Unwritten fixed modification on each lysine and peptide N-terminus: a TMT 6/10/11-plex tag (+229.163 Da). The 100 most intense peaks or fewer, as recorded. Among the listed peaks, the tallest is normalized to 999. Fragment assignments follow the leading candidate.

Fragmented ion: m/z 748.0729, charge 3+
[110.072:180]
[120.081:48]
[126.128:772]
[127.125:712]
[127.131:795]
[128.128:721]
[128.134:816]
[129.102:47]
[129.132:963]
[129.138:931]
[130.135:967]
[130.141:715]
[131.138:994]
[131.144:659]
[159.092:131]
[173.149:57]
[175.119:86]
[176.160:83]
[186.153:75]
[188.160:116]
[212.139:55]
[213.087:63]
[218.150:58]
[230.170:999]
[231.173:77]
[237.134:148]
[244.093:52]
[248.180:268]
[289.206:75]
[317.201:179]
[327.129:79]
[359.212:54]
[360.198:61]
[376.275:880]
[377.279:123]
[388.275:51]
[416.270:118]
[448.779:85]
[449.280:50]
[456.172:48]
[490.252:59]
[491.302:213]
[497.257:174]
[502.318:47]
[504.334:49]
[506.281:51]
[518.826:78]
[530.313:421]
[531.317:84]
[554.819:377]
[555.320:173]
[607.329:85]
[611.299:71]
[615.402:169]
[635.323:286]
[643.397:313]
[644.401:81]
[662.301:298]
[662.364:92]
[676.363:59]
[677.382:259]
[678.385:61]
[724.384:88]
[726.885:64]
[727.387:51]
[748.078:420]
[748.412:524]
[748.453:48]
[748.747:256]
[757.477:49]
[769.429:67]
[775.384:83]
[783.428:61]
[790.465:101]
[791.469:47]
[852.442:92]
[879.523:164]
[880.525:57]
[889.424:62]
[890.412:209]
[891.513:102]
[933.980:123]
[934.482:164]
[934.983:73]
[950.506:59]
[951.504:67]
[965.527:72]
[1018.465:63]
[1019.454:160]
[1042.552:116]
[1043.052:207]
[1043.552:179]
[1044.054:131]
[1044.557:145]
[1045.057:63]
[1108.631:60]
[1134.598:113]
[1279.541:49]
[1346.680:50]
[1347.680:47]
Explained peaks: 230.170 intact tag, 131.138 reporter ion, 130.135 reporter ion, 129.132 reporter ion, 129.138 reporter ion, 376.275 y1, 128.134 reporter ion, 127.131 reporter ion, 126.128 reporter ion, 128.128 reporter ion, 130.141 reporter ion, 127.125 reporter ion, 131.144 reporter ion, 748.412 p³⁺+i, 530.313 b3, 748.078 p³⁺, 554.819 b8²⁺, 643.397 b4, 677.382 y3, 748.747 p³⁺+2i, 491.302 y2, 317.201 b1, 555.320 b8²⁺+i, 615.402 a4, 879.523 b6-NH3, 934.482 b14²⁺+i, 159.092 Imm-W, 377.279 y1+i, 933.980 b14²⁺, 416.270 b2, 1134.598 y7, 891.513 y5, 790.465 y4, 448.779 b6²⁺, 531.317 b3+i, 644.401 b4+i, 327.129 PDN internal, 231.173 intact tag+i, 289.206 a1, 934.983 b14²⁺+2i, 726.885 b11²⁺, 678.385 y3+i, 783.428 b12²⁺, 1108.631 b8, 676.363 b10²⁺, 880.525 b6-NH3+i, 388.275 a2, 727.387 b11²⁺+i, 449.280 b6²⁺+i, 1346.680 y9, 456.172 PDNE internal, 1347.680 y9+i, 791.469 y4+i, 502.318 a3
First choice: SVNLPRPDNETLWDK (confidence 99%)
PTMs: only the fixed ones
Elemental formula: C94[13C]8H162N24[15N]2O30
Calculated mass: 2241.2159 Da
Matched intensity: 78%
Bonds covered: 11 of 14
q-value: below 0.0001
Species: Equus caballus

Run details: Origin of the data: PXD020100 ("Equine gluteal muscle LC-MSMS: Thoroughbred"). Material from Equus caballus was analysed. Recorded for this sample: strain: Thoroughbred; material: gluteus medius muscle; mixed groups: 5 RER-susceptible and 5 control horses in one TMT11 multiplex. The digestion used trypsin. Spectra were acquired on Q Exactive HF.